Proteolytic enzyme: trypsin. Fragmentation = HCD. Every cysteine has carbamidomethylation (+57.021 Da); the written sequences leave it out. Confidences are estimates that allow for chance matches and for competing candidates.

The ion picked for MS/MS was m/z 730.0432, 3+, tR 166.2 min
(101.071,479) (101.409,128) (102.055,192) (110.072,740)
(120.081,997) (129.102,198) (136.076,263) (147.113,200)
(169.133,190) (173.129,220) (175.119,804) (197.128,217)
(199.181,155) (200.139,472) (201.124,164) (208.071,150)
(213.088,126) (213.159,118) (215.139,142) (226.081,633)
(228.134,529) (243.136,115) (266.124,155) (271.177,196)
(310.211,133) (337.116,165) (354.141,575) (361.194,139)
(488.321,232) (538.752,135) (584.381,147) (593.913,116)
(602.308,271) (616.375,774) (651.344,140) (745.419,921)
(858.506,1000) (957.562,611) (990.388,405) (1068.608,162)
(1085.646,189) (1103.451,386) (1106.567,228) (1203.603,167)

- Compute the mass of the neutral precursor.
  Result 2187.108 Da; calc: (m/z − 1.00728) × 3.

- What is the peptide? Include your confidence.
  - [Gln->pyro-Glu]-QNQQDQHQIQVLEQSILR	0.99

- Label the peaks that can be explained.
  y(1) (175.119); y(4) (488.321); y(5) (616.375); y(6) (745.419); y(7) (858.506); y(8) (957.562); y(9) (1085.646); b(2) (226.081); b(3) (354.141); b(8) (990.388); y(2)-NH3 (271.177); y(9)-NH3 (1068.608); b(2)-H2O (208.071); b(3)-NH3 (337.116); internal SI-CO (173.129); internal QV-CO (200.139); internal SI (201.124); internal VL (213.159); internal LE-CO (215.139); internal QV (228.134); internal LE (243.136); internal QH (266.124); Imm-Q (101.071); Imm-E (102.055); Imm-H (110.072)

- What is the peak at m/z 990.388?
  It is b(8) at m/z 990.388: the first 8 residues (QNQQDQHQ), charge 1+.

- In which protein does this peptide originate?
  Palmdelphin (PALMD, Q9NP74), residues 67 to 84.

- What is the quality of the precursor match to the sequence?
  The theoretical value, m/z 730.0417, yields a relative error of +2.1 ppm.

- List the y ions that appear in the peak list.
  y1, y4, y5, y6, y7, y8 and y9.